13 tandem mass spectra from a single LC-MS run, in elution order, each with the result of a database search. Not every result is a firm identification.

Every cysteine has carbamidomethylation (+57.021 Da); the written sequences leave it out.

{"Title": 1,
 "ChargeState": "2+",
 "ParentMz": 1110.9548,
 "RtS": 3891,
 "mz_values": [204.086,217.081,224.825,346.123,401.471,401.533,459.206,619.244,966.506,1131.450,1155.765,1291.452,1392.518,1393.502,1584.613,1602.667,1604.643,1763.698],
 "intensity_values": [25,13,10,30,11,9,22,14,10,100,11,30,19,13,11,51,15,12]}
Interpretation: SEELCPLTCPPNSHYEQC
ID confidence: 90%
Peak identities:
mz,ion
1131.450,y9
1602.667,y13
346.123,b3
459.206,b4
1392.518,y11
619.244,b5
217.081,b2

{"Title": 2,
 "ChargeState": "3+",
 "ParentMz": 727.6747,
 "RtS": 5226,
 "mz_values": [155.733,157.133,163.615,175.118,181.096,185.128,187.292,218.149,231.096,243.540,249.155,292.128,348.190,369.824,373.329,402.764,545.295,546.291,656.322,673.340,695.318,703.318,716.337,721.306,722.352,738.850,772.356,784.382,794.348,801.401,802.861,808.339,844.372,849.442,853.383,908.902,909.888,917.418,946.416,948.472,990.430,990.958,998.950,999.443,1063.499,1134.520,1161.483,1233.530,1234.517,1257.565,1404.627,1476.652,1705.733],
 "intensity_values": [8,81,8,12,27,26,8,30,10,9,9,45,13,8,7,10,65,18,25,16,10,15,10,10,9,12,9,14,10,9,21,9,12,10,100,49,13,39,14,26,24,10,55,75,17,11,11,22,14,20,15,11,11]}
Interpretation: ALYQTEAFTADFQQPTEAK with a sodium ion in place of a proton (+21.982 Da); the site is not settled
ID confidence: 90%
Peak identities:
mz,ion
853.383,y15++
157.133,a2
999.443,y17++ M+1
545.295,y5
998.950,y17++
908.902,y16-NH3++
292.128,internal-YQ
917.418,y16++
218.149,y2
185.128,b2
948.472,y8
656.322,y6-NH3
990.430,y17-NH3++
1233.530,b11
802.861,y14++
1063.499,y9
673.340,y6
946.416,b8
784.382,y7-NH3
348.190,b3
844.372,y15-H2O++
1134.520,y10
794.348,y14-NH3++
231.096,internal-TE
801.401,y7

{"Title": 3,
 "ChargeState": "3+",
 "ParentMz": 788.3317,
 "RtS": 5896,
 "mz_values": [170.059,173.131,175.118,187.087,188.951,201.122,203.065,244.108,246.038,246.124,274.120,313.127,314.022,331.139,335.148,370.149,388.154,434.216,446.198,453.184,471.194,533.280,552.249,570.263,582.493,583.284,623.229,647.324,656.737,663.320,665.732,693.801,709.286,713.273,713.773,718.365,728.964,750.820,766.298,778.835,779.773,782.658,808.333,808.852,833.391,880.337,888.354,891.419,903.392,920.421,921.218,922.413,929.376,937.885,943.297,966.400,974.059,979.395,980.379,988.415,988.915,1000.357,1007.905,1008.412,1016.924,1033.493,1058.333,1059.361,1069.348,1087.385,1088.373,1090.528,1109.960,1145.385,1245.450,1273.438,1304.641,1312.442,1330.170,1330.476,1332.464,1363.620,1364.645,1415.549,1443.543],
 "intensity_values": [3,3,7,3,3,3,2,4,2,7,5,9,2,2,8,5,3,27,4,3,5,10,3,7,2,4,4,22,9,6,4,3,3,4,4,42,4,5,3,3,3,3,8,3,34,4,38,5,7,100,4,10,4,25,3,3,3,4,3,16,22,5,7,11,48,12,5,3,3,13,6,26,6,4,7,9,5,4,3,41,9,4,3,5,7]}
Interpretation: GSWGTVCDDSWGISDANVVCR with a sodium ion in place of a proton (+21.982 Da); the site is not settled
ID confidence: 90%
Peak identities:
mz,ion
920.421,y8
1016.924,y18++
718.365,y6
1330.476,b12
888.354,y15++
833.391,y7
434.216,y3
1090.528,y10
937.885,y16++
988.915,y17++ M+1
647.324,y5
988.415,y17++
1087.385,b10
1033.493,y9
1008.412,y18-NH3++
533.280,y4
1273.438,b11
313.127,b3-H2O
808.333,y14++
335.148,y2
570.263,b6-H2O
1443.543,b13
1007.905,y18-H2O++
1245.450,a11
175.118,y1
903.392,y8-NH3
1109.960,y19++
1000.357,b9
750.820,y13++
471.194,b5-H2O
370.149,b4-H2O
1312.442,b12-H2O
1363.620,y12
979.395,y17-H2O++
929.376,y16-NH3++
244.108,internal-WG
1069.348,b10-H2O
388.154,b4
782.658,precursor-NH3+++
201.122,internal-TV
331.139,b3
203.065,internal-SD

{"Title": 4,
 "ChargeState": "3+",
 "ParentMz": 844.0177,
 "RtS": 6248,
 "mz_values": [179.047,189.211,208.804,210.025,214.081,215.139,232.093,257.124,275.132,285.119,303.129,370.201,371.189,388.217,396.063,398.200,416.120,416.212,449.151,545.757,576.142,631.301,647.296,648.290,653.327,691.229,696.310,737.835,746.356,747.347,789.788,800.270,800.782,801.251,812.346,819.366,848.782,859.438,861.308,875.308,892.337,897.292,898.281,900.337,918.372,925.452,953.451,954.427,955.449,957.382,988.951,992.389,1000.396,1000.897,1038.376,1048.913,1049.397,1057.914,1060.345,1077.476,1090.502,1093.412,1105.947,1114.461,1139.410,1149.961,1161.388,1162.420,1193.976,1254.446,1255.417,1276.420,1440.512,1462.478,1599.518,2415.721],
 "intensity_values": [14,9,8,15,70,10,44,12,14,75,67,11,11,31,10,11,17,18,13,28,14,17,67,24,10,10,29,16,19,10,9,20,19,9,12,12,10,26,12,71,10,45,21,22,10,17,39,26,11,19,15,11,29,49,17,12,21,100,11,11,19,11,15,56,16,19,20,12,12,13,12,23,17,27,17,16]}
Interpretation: unidentified

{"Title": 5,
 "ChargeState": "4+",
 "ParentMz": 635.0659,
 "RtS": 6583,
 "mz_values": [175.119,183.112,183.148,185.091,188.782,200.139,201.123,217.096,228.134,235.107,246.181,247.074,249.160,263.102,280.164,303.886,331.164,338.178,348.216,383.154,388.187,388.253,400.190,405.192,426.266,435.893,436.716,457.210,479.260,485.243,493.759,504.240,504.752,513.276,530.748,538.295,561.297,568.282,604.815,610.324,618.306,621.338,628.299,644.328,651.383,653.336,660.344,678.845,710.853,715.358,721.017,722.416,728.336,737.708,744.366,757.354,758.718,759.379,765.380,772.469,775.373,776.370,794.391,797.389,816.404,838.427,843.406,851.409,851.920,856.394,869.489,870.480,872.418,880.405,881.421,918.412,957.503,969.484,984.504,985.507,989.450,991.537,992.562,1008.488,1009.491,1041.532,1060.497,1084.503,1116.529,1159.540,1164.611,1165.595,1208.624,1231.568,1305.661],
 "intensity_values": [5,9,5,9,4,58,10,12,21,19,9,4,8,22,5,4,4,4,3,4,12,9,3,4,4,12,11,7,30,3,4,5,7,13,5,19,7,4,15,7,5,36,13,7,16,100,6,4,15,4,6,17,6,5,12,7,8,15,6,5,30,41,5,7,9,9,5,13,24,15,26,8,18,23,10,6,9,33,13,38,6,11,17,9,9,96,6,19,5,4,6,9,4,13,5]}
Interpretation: FDIQRDPLMDPSLKDM(+15.99)TEAAVK as its M+1 isotope
ID confidence: 99%
Peak identities:
mz,ion
653.336,y12++
776.370,y14++
985.507,b8
621.338,y12-CH4SO++
775.373,b6
880.405,y8
263.102,b2
235.107,a2
872.418,b7
604.815,y11++
710.853,y13++
1231.568,b10
513.276,internal-DIQR
388.187,b6++
435.893,y12+++
436.716,b7++
388.253,y4
246.181,y2
816.404,y8-CH4SO
1009.491,y9 M+1
1008.488,y9
758.718,y20+++
561.297,y10++
457.210,internal-DPLM
644.328,y12-H2O++
504.752,y9++
797.389,b21+++
757.354,b6-H2O
765.380,y7
721.017,y19+++
660.344,b5
1305.661,y12
1116.529,b9
504.240,b4
1208.624,y11
426.266,internal-PSLK
400.190,internal-QRD

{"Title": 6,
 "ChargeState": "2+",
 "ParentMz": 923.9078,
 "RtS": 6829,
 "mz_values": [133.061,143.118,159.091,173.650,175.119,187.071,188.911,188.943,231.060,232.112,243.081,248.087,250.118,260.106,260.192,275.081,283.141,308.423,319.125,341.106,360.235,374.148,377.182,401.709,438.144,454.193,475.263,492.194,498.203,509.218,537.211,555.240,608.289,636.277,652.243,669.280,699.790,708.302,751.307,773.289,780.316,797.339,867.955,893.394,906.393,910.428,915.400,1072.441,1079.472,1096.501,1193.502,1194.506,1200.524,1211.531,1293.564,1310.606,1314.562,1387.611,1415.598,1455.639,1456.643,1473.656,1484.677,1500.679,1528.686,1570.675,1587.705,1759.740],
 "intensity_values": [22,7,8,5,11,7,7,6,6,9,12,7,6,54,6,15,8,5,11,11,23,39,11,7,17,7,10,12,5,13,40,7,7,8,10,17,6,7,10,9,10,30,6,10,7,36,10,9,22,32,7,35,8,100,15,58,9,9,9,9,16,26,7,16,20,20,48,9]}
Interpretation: no peptide assigned

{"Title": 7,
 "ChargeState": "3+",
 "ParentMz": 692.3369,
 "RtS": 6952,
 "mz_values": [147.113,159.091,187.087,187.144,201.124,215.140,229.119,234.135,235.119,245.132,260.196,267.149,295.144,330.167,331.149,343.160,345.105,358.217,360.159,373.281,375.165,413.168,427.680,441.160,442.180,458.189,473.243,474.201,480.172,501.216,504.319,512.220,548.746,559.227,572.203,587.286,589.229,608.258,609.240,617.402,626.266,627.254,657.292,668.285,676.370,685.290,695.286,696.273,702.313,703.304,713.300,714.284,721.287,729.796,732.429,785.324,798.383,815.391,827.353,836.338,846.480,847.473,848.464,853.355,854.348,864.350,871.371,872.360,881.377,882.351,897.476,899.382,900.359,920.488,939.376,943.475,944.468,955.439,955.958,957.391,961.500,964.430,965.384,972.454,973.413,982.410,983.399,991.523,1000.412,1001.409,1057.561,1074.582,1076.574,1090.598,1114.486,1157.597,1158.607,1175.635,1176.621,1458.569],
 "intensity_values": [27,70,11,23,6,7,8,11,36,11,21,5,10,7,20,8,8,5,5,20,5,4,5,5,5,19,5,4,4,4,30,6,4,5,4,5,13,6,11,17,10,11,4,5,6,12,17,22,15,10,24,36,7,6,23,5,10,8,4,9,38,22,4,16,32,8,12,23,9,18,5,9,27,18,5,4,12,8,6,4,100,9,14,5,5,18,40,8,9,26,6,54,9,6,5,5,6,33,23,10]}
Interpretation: HPNYN(+0.98)SWTLDNDIMLIK
ID confidence: 60%
Other possibilities: anything else (40%)
Peak identities:
mz,ion
961.500,y8
159.091,W immonium
1074.582,y9
983.399,b8-H2O
846.480,y7
714.284,b6
235.119,b2
1175.635,y10
504.319,y4
900.359,b7
147.113,y1
1001.409,b8
187.144,y3++
732.429,y6
696.273,b6-H2O
260.196,y2
331.149,b3-H2O
373.281,y3
458.189,internal-LDND
882.351,b7-H2O
617.402,y5
944.468,y8-NH3
627.254,b5
609.240,b5-H2O
245.132,internal-IM
1458.569,b12
899.382,b15-H2O++
229.119,internal-LD
345.105,internal-DND
343.160,internal-LDN
215.140,internal-TL
721.287,b12-NH3++
330.167,internal-TLD
1158.607,y10-NH3
1057.561,y9-NH3
201.124,internal-LD-CO
512.220,b4
729.796,b12++
358.217,internal-IML
375.165,internal-PNY
473.243,internal-DIML
973.413,a8
360.159,internal-DIM
1114.486,b9
943.475,y8-H2O
548.746,b9-H2O++
501.216,b8++
480.172,internal-NYN(+0.98)S
474.201,internal-NDIM

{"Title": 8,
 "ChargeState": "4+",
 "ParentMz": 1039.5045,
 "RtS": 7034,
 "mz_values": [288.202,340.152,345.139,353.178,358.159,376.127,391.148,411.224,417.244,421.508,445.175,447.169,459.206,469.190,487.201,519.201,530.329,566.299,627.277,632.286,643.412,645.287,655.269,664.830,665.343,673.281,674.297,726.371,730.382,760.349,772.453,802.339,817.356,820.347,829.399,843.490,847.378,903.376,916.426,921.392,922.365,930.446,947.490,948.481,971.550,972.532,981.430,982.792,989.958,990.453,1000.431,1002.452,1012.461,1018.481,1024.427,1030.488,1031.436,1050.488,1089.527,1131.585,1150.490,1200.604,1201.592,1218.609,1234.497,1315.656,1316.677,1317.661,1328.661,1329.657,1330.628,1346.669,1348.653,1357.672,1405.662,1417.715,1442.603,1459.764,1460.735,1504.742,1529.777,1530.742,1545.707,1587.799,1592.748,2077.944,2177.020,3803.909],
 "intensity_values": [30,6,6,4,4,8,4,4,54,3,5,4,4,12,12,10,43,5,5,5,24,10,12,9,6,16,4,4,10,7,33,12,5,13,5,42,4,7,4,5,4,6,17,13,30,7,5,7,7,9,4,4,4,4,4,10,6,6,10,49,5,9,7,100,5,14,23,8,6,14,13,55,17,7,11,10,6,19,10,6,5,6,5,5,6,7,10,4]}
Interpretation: EVEEWFTTQSEELNKQVVSSSEQLQSCQAEIIELR as its M+1 isotope
ID confidence: 98%
Peak identities:
mz,ion
1218.609,y10
1346.669,y11
417.244,y3
1131.585,y9
530.329,y4
843.490,y7
772.453,y6
971.550,y8
288.202,y2
643.412,y5
1459.764,y12
673.281,b5
1329.657,y11-NH3
820.347,b6
802.339,b6-H2O
487.201,b4
469.190,b4-H2O
655.269,b5-H2O
1030.488,b17-H2O++
645.287,a5
2177.020,b18
730.382,y12++
990.453,b16++ M+1
1200.604,y10-H2O
664.830,y11-H2O++
376.127,internal-QSC
2077.944,b17
989.958,b16++
903.376,b7-H2O
1201.592,y10-NH3
1328.661,y11-H2O
345.139,internal-QSE
340.152,b3-H2O
921.392,b7
1150.490,b9
1587.799,y13
566.299,y9++
981.430,b16-NH3++
358.159,b3
391.148,internal-SSSE
459.206,a4

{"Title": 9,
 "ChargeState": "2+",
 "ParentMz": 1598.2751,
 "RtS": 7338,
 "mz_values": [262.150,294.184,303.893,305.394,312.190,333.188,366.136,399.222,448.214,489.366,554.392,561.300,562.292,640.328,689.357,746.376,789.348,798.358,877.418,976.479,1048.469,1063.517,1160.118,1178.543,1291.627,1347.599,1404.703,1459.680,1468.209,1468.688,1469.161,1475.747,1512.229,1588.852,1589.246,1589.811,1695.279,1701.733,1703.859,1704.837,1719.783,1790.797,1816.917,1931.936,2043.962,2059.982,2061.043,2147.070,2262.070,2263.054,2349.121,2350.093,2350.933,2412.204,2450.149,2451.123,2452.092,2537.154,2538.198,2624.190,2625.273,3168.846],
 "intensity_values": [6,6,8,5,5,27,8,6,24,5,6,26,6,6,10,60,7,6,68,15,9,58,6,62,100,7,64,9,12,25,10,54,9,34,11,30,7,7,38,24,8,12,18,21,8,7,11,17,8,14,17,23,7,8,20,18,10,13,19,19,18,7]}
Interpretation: ATSPLTSSTSDSQDLDLAILDSVMGQLDASR as its M+1 isotope
ID confidence: 99%
Peak identities:
mz,ion
1291.627,y12
877.418,y8
1404.703,y13
1178.543,y11
746.376,y7
1063.517,y10
1475.747,y14
1703.859,y16
1588.852,y15
333.188,y3
561.300,y5
448.214,y4
1931.936,y18
2450.149,y23
2624.190,y25
1816.917,y17
2147.070,y20
2349.121,y22
976.479,y9
2537.154,y24
1790.797,b18
1468.209,y28++
1589.246,precursor-NH3++
689.357,y6
1048.469,b11
1459.680,y28-NH3++
2262.070,y21
1719.783,b17
399.222,internal-TSPL
640.328,b7-H2O
262.150,y2
312.190,internal-PLT

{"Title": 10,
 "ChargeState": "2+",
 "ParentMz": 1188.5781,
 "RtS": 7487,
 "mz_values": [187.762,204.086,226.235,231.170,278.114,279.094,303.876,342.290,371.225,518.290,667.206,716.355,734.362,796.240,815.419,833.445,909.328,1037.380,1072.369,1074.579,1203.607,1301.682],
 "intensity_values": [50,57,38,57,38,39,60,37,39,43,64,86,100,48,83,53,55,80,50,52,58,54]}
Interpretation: VTVAFTDVQLEGGCNYDYILV
ID confidence: 90%
Peak identities:
mz,ion
734.362,b7
716.355,b7-H2O
815.419,b8-H2O
1203.607,b11
231.170,y2
833.445,b8
1074.579,b10
518.290,b5
279.094,internal-YD
371.225,b4

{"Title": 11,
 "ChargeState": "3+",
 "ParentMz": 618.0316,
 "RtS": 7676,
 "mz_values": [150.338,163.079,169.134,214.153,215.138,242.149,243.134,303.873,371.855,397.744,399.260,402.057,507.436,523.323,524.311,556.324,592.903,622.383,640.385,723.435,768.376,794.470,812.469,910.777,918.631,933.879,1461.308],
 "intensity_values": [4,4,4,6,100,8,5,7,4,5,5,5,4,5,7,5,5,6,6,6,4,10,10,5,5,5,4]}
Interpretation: QLSIVVTALEGAAATLVPV
ID confidence: 60%
Other possibilities: anything else (40%)
Peak identities:
mz,ion
215.138,y2
794.470,b8-H2O
242.149,b2
524.311,b5-NH3
622.383,b6-H2O
723.435,b7-H2O
214.153,a2
399.260,internal-SIVV
523.323,b5-H2O
243.134,internal-LE

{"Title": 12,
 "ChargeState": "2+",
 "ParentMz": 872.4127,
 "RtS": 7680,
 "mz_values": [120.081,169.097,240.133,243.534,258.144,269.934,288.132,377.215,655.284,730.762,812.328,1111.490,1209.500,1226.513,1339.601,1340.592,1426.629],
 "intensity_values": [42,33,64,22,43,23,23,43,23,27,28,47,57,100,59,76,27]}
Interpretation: VSAFIDWIEETIANN and a sodium ion in place of a proton (+21.982 Da), position not fixed by the fragments
ID confidence: 40%
Other possibilities: anything else (60%)
Peak identities:
mz,ion
1226.513,y10
240.133,b3-H2O
1339.601,y11
1209.500,y10-NH3
1111.490,y9
258.144,b3
120.081,F immonium
169.097,b2-H2O
812.328,y7

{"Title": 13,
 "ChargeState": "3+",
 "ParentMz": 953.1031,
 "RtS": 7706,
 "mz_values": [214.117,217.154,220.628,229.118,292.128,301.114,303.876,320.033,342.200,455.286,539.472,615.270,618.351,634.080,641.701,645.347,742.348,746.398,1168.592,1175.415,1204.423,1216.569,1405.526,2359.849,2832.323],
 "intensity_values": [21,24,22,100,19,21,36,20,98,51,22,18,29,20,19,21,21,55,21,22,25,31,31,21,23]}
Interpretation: VEILYQGSWGTVCDDSWDTKDANVV
ID confidence: 90%
Peak identities:
mz,ion
229.118,b2
342.200,b3
746.398,b6
455.286,b4
618.351,b5
217.154,y2
645.347,y6
301.114,internal-DAN
214.117,internal-NV
292.128,internal-YQ

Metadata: Digested with trypsin. Fragmentation was carried out by HCD, with Q Exactive HF as the instrument.